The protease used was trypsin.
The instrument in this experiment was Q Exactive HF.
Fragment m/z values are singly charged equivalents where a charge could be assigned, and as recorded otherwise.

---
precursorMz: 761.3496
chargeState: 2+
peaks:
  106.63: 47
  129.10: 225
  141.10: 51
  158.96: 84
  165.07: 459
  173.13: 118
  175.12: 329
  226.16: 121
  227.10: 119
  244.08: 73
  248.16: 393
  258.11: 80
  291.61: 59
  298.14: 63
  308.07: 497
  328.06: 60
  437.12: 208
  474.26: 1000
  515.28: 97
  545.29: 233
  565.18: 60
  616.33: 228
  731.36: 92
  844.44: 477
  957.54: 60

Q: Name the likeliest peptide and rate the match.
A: M[Oxidation]C[Carbamidomethyl]EQILDAAPETK
How sure: 99%

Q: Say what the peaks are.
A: y1-H2O at 129.10 | internal-PE at 227.10 | b2-CH4SO at 244.08 | y2 at 248.16 | internal-EQ at 258.11 | internal-APE at 298.14 | b2 at 308.07 | b3 at 437.12 | y4 at 474.26 | y5 at 545.29 | b4 at 565.18 | y6 at 616.33 | y7 at 731.36 | y8 at 844.44 | y9 at 957.54

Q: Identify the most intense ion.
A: The ion y4 accounts for m/z 474.26: the last 4 residues (PETK), charge 1+.